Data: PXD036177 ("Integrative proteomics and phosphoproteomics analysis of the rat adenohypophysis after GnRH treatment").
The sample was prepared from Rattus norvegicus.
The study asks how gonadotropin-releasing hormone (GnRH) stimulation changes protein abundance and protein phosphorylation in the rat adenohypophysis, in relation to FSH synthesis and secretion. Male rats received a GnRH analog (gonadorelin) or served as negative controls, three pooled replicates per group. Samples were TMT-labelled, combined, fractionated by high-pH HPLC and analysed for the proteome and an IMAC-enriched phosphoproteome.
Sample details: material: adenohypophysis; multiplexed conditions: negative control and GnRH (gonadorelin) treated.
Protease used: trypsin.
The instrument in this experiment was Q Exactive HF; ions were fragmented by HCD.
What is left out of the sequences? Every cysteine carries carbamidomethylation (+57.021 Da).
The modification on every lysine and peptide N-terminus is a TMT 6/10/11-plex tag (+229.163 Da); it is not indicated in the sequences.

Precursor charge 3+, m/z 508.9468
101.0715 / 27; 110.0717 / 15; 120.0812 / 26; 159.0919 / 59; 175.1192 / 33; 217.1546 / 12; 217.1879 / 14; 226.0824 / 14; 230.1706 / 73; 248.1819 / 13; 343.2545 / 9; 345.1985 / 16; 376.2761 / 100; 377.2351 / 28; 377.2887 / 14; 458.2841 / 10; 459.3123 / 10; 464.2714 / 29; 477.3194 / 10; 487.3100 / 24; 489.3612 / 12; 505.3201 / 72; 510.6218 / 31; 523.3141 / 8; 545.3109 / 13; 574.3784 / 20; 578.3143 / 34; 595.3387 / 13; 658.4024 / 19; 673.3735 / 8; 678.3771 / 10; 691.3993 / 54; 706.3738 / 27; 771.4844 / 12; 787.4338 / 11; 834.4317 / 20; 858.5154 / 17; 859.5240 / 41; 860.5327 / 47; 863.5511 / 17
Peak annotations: 376.2761 y1, 230.1706 tag ion, 505.3201 y2, 159.0919 immonium W, 691.3993 y3, 578.3143 b3, 464.2714 b2, 377.2351 b1, 101.0715 immonium Q, 706.3738 b4, 120.0812 immonium F, 487.3100 y2-H2O, 834.4317 b5, 678.3771 a4
Peptide: FSNQQWEK [99%]
Error: +3.1 ppm; Cleavages seen: 7 of 7; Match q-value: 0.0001; Precursor neutral mass: 1523.819 Da; Stretches of unproven order: none